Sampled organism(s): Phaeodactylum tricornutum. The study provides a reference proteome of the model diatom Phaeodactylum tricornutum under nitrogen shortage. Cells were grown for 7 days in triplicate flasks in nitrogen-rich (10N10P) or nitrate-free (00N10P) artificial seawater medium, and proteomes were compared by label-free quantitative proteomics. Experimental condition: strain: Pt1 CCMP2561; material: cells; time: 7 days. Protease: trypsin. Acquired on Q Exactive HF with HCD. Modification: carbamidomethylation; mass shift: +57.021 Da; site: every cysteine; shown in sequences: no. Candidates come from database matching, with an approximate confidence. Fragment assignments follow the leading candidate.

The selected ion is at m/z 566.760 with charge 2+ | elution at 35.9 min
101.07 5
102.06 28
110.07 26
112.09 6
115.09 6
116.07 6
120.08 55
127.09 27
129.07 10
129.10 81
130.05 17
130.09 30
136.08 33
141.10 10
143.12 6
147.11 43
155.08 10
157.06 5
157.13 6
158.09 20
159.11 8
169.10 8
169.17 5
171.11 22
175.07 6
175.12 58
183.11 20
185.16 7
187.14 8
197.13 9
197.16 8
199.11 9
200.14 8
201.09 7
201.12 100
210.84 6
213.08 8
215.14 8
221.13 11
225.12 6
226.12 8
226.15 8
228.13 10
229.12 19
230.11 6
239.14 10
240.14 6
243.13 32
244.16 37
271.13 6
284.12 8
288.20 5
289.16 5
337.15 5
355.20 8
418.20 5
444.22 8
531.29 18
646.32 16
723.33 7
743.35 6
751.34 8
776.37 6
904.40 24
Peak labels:
y1 +R	175.12
y2 +N	289.16
y3 +E	418.20
y4 +L	531.29
y5 +D	646.32
y7 +EE	904.40
b2 +DI	229.12
y1-NH3	158.09
a2	201.12
immonium E	102.06
immonium R-NH3	112.09
Match: DIEEDLENR (very strong, 99%)
Bonds covered: 6 of 8
Precursor neutral mass: 1131.505 Da